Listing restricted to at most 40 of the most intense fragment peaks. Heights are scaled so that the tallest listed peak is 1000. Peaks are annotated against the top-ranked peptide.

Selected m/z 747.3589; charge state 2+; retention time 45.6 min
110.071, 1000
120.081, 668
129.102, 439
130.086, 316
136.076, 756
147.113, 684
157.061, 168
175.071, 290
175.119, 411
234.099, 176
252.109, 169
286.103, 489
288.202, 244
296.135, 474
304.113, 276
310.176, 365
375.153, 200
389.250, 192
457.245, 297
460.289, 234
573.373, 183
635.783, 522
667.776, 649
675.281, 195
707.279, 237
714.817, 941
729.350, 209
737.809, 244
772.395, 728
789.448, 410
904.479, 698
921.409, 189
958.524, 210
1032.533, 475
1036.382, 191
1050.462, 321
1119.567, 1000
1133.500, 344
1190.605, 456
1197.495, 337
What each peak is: y1 = 175.119, y2 = 288.202, y3 = 389.250, y4 = 460.289, y5 = 573.373, y7 = 789.448, y8 = 904.479, y9 = 1032.533, y10 = 1119.567, y11 = 1190.605, b2 = 175.071, b3 = 304.113, b4 = 375.153, b2-H2O = 157.061, b3-H2O = 286.103
Match: SSEASQDSELATLR
Confidence: high
Mods: none; Precursor mass error: +1.8 ppm; Cleavages seen: 11 of 13; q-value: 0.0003; From protein: Angiopoietin-like 6 (Angptl6, B2RYM1); Residues: 45-58; Species: Rattus norvegicus

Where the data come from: Organism(s): Rattus norvegicus. The study asks how a spontaneous nonsense mutation in the Tuft1 gene, found in the BXH6 recombinant inbred rat strain, affects glucose and lipid metabolism. Liver proteomes of four wild-type and four Tuft1 mutant BXH6 rats were compared by label-free DDA proteomics. Liver powder solubilised in 1% SDS, reduced with TCEP, alkylated with MMTS, SP4 cleanup, Lys-C/trypsin digestion, C18 desalting; 50 cm C18 nanoLC, 120 min gradient, Orbitrap Exploris 480 DDA with FAIMS (-40/-60 V). The sample: strain: BXH6 recombinant inbred; material: liver; genotype: wild type. The peptides come from proteins digested with trypsin. Note that the data were acquired on Orbitrap Exploris 480 with HCD fragmentation.